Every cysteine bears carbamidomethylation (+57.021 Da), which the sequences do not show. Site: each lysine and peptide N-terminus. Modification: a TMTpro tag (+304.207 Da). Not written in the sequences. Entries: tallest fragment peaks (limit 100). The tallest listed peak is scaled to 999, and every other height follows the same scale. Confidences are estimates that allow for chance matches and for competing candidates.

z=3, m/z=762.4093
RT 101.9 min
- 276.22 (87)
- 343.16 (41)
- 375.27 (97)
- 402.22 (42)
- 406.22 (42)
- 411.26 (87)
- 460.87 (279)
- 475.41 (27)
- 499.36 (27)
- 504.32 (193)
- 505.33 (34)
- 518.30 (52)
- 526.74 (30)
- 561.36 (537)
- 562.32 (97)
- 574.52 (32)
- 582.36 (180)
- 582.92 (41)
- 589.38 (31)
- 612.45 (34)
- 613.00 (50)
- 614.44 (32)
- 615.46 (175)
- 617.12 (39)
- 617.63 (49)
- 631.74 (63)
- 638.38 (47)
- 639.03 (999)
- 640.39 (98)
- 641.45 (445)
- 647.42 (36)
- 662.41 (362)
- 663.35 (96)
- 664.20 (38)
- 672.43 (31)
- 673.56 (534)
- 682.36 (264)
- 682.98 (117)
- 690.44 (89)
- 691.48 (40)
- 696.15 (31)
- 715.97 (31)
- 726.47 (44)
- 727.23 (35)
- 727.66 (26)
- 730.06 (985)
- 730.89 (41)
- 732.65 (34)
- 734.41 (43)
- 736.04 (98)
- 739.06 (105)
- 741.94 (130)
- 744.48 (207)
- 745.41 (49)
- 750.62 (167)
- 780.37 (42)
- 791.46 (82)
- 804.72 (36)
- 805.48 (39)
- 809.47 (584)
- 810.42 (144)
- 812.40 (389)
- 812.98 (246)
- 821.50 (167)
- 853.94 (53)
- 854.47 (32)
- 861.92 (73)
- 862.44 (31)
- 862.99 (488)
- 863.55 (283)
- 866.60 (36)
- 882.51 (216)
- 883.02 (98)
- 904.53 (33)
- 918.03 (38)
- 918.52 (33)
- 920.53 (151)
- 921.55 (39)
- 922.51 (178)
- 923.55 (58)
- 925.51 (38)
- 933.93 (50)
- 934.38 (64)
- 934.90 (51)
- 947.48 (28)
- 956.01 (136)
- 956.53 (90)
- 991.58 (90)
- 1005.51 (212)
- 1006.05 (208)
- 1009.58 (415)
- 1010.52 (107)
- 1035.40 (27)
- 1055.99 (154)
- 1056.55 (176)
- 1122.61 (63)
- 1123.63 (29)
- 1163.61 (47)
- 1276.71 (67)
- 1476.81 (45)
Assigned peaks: 276.22 (y2 +TR), 375.27 (y3 +V), 504.32 (y4 +E), 561.36 (y5 +G), 662.41 (y6 +T), 809.47 (y7 +F), 922.51 (y8 +L), 1009.58 (y9 +S), 1122.61 (y10 +L), 475.41 (b2 +AV), 589.38 (b3 +N), 690.44 (b4 +T), 821.50 (b5 +M), 411.26 (b5^2+), 920.53 (b6 +V), 460.87 (b6^2+), 1163.61 (b8 +DQ), 582.36 (b8^2+), 1276.71 (b9 +L), 639.03 (b9^2+), 682.36 (b10^2+ +S), 1476.81 (b11 +L), 739.06 (b11^2+), 812.40 (b12^2+ +F), 862.99 (b13^2+ +T), 1005.51 (b16^2+ +GEV), 1056.55 (b17^2+ +T), 791.46 (y7-H2O), 904.53 (y8-H2O), 991.58 (y9-H2O), 672.43 (b4-H2O), 673.56 (b10-H2O^2+), 730.06 (b11-H2O^2+), 882.51 (b14-H2O^2+), 562.32 (y5 13C), 663.35 (y6 13C), 691.48 (b4 13C), 810.42 (y7 13C), 921.55 (b6 13C), 923.55 (y8 13C), 1010.52 (y9 13C), 1123.63 (y10 13C)
Top candidate: AVNTMVDQLSLFTGEVTR (prob. 0.99)
Modifications: only the fixed ones
Elemental formula: C93[13C]7H166N24[15N]2O32S
Calculated mass: 2284.2058 Da
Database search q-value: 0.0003

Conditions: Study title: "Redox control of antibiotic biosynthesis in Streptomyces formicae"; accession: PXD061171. Species sampled: Streptomyces formicae. The sample: material: whole-cell biomass; medium: SFM agar; time: 5 days growth. Peptides were generated by digestion with trypsin. The mass spectrometer used was Orbitrap Eclipse, with CID as the fragmentation method. The fragment scans are low resolution (about ±0.5 m/z).